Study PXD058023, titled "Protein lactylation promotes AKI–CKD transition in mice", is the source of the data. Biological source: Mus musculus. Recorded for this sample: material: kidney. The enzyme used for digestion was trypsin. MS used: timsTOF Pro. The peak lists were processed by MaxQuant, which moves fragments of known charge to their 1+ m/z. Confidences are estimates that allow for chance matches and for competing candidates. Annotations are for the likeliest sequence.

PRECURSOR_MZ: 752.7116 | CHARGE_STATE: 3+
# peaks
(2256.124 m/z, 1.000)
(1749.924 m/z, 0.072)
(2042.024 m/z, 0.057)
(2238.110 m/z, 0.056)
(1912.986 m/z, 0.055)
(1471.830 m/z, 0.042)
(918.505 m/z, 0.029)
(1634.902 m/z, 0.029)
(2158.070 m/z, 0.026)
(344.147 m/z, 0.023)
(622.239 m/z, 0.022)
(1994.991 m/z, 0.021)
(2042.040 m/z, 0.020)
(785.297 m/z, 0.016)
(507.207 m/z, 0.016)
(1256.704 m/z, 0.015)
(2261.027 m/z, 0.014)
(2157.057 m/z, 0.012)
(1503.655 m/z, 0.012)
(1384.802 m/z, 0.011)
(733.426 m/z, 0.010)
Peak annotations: b3 344.147, b4 507.207, b5 622.239, y5 733.426, b6 785.297, y7 918.505, y10 1256.704, y11 1384.802, y12 1471.830, y13 1634.902, y14 1749.924, y15 1912.986, y16 2042.024, y17 2157.057, y17 13C 2158.070, precursor 2256.124
Top candidate: VDEYDYSKPIQGQQK(+86.04)KPF, probability 0.50; alternatively VDEYDYSKPIQGQQKK(+86.04)PF, probability 0.40
Localization is not certain.